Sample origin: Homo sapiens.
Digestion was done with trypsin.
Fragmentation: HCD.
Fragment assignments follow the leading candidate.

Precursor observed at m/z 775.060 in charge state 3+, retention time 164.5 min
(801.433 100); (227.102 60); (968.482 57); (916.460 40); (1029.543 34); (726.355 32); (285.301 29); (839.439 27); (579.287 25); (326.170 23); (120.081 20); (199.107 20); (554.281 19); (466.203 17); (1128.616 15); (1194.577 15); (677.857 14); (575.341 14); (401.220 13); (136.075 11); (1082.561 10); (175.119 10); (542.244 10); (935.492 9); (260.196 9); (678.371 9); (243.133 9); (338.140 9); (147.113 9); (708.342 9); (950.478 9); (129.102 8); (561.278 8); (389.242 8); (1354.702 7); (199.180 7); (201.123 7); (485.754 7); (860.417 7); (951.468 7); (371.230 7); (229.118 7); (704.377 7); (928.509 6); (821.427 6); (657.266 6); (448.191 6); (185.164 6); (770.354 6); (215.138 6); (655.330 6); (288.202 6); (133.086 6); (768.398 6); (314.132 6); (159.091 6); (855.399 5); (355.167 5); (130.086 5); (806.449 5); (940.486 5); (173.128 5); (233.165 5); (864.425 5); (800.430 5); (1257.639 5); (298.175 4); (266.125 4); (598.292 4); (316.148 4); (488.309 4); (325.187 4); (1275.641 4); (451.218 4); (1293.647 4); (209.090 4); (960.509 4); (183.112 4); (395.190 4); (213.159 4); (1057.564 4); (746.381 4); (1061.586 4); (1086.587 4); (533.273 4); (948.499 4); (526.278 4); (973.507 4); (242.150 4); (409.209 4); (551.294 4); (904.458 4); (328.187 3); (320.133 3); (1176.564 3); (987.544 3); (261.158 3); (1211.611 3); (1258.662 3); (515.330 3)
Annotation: y1 +K at 147.11, y2 +L at 260.20, y3 +E at 389.24, y4 +V at 488.31, y5 +S at 575.34, y6 +E at 704.38, y7 +P at 801.43, y7(2+) at 401.22, y8 +D at 916.46, y9 +L at 1029.54, y10 +V at 1128.62, y12 +PE at 1354.70, y12(2+) at 677.86, b4 at 466.20, b5 +L at 579.29, b6 +F at 726.36, b7 +L at 839.44, b8 +E at 968.48, b9(2+) +P at 533.27, b10 +E at 1194.58, b11 +V at 1293.65, y1-18 at 129.10, y1-17 at 130.09, y3-18 at 371.23, b3-18 at 320.13, b4-18 at 448.19, b5-18 at 561.28, b6-18 at 708.34, b6-17(2+) at 355.17, b7-18 at 821.43, b8-18 at 950.48, b10-18 at 1176.56, b11-18 at 1275.64, a5 at 551.29, a8 at 940.49, VL-28 internal at 185.16, EP-28 internal at 199.11, EV-28 internal at 201.12, EP-18 internal at 209.09, VL internal at 213.16, LE-28 internal at 215.14, EP internal at 227.10, EV internal at 229.12, LF-28 internal at 233.17, QL internal at 242.15, LE internal at 243.13, LF internal at 261.16, HQ internal at 266.13, PES internal at 314.13, ESV internal at 316.15, PEV internal at 326.17, VLD internal at 328.19, HQLF internal at 526.28, PESVE internal at 542.24, PEVLD internal at 554.28, PESVEL internal at 655.33, immonium F at 120.08
Best candidate: EAHQLFLEPEVLDPESVELK selected as M+1
Chance of being right: 90%
Chemical formula: C105H164N24O35 | Share of listed intensity explained: 75% | Bond coverage: 16 of 19 | Observed mass: 2322.158 Da (M+1 peak)